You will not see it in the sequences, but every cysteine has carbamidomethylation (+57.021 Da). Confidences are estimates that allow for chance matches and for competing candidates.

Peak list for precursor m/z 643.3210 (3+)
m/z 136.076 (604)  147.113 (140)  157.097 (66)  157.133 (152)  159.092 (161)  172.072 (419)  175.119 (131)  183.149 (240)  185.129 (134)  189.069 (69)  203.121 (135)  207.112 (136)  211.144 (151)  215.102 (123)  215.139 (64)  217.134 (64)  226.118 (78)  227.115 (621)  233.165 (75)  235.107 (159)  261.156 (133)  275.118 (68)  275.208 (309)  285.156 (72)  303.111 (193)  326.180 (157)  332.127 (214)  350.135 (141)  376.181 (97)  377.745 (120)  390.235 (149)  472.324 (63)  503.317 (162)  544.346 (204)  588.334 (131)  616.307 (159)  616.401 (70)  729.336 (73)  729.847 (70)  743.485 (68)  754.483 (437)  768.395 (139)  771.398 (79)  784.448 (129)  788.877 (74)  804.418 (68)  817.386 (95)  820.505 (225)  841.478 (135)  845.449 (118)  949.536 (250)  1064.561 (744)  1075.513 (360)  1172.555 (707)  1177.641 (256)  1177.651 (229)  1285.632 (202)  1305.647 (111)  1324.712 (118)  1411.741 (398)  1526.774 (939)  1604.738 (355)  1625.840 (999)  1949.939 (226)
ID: GGGMVDSFLDEGFLLDKK (high, 99%)
Monoisotopic mass: 1926.9397 Da | Precursor mass error: +0.8 ppm | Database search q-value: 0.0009 | Measured neutral mass: 1926.941 Da | Residues the ladder does not order: E11-F13
Fragment ions:
y14: 1625.840
y13: 1526.774
y9: 1064.561
b3: 172.072
y12: 1411.741
y2: 275.208
y8: 949.536
y10: 1177.651
b4: 303.111
y4: 503.317
y3: 390.235
internal DSF: 350.135
y1: 147.113
y11: 1324.712
y5: 616.401
a4: 275.118
y14-H2O++: 804.418

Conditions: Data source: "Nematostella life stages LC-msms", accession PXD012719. Species of origin: Nematostella vectensis. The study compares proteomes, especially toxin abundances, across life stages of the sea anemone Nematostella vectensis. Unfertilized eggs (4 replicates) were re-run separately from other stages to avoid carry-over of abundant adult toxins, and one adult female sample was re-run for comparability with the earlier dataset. Digestion: trypsin. MS instrument: Q Exactive. Peaks come from MaxQuant's processed lists, in which most multiply charged fragments are given as 1+.